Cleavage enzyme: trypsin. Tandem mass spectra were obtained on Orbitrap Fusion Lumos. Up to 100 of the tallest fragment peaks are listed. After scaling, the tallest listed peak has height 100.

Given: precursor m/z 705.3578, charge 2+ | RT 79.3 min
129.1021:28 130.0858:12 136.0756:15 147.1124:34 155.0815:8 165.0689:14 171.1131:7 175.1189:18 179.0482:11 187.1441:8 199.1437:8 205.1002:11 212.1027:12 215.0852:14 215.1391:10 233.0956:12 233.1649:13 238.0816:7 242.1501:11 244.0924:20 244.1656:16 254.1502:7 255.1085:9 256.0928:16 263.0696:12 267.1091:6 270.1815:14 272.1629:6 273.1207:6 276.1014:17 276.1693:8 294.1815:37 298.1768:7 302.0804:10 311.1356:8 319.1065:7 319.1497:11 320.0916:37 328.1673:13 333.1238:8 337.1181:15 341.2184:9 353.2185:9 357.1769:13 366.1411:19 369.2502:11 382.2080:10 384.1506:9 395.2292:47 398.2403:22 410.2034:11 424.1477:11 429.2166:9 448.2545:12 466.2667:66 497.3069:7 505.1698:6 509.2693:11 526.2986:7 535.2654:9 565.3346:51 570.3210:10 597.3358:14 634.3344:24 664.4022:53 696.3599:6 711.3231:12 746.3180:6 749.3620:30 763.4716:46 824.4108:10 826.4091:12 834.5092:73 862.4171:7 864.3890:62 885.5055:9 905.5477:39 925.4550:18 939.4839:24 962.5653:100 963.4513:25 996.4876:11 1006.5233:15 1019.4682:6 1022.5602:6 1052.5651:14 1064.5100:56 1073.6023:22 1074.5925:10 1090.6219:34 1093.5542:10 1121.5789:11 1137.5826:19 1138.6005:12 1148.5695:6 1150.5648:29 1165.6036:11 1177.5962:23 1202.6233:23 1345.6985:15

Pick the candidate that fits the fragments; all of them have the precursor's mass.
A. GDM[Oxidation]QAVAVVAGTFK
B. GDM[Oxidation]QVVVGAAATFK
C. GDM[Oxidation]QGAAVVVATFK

The answer is C.

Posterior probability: 99%
Explained peaks: y10 = 962.5653, y8 = 834.5092, y4 = 466.2667, y6 = 664.4022, y5 = 565.3346, y3 = 395.2292, y7 = 763.4716, y9 = 905.5477, b3 = 320.0916, y2 = 294.1815, y1 = 147.1124, y11 = 1090.6219, y1-H2O = 129.1021, y11-NH3 = 1073.6023, b3-CH4SO = 256.0928, internal AVV = 270.1815, y1-NH3 = 130.0858, y4-H2O = 448.2545, internal AAV = 242.1501, internal AVVV = 369.2502, b3-H2O = 302.0804, internal AAVV = 341.2184, b4-CH4SO = 384.1506, internal M[Oxidation]QG = 333.1238, y2-H2O = 276.1693, internal VAT-H2O = 254.1502, b8 = 746.3180, internal VAT = 272.1629, b5 = 505.1698, precursor-H2O²⁺ = 696.3599